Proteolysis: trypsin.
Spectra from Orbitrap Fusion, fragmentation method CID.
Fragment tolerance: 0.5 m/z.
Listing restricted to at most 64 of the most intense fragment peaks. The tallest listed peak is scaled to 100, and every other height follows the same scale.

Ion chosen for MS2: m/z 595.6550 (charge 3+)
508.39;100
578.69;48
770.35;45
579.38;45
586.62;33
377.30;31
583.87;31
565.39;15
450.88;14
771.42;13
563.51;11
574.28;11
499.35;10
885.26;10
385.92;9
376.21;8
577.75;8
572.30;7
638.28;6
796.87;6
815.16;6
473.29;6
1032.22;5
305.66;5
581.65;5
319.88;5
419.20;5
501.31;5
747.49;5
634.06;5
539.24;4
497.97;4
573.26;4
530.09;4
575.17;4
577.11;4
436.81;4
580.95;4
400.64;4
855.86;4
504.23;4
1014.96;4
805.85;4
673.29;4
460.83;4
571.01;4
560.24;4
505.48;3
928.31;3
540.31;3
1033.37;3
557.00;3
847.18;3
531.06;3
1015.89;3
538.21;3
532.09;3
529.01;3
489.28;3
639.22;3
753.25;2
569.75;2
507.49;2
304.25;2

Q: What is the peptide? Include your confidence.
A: [+229.1629]-IASHDFDPTGLVQR
Certainty: 0.99

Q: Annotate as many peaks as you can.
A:
* 377.30 = b5^2+
* 385.92 = y7^2+
* 450.88 = b6^2+
* 473.29 = a3
* 499.35 = b7-18^2+
* 501.31 = b3
* 508.39 = b7^2+
* 565.39 = y10-18^2+
* 572.30 = y5
* 574.28 = y10^2+
* 638.28 = b4
* 639.22 = b4 isotope
* 673.29 = y6
* 770.35 = y7
* 771.42 = y7 isotope
* 805.85 = b13^2+
* 885.26 = y8

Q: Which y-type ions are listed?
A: y5, y6, y7, y8 and y10.

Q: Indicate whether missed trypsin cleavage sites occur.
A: Missed sites: 0.